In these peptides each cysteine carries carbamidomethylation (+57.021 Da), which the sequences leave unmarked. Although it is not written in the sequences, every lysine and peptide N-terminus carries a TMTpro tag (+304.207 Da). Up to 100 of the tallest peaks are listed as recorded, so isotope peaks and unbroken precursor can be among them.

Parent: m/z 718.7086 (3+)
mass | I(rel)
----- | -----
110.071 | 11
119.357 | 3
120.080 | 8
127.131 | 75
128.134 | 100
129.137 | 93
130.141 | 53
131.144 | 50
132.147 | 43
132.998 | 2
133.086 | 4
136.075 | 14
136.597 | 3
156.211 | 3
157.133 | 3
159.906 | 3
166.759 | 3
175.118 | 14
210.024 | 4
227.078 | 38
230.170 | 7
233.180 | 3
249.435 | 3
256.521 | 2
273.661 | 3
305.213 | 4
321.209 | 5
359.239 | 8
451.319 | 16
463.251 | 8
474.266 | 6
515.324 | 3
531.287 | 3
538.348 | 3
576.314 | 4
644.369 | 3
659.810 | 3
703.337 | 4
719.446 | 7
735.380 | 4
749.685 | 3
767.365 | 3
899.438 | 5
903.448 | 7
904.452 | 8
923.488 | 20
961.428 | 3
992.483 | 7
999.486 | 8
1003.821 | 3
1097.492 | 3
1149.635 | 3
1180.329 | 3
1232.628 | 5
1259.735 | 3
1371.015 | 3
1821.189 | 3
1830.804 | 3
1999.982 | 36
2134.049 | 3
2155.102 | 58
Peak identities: y1+ 175.118, y3+ 359.239, y4+ 474.266, y6+ 703.337, y8+ 903.448, b5+ 923.488, b2-NH3+ 515.324, b3-NH3+ 644.369, imm(F) 120.080, intact tag 305.213, reporter ion 127.131, reporter ion 128.134, reporter ion 129.137, reporter ion 130.141, reporter ion 131.144, reporter ion 132.147
Proposed peptide: RAEFDLNTSINDDAIR, 90%
Chemical formula: C85[13C]7H149N25[15N]2O32; Calculated monoisotopic mass: 2153.1038 Da; Precursor error: +0.1 ppm; Intensity explained: 60%; Bond coverage: 6 of 15; Precursor neutral mass: 2153.104 Da; Stretches of unproven order: R1-D5, L6-T8, S9-I10, N11-D12, A14-I15

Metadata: Proteins were subjected to digestion with trypsin. Which instrument? Orbitrap Exploris 480. The peak lists were processed by MaxQuant, which moves fragments of known charge to their 1+ m/z.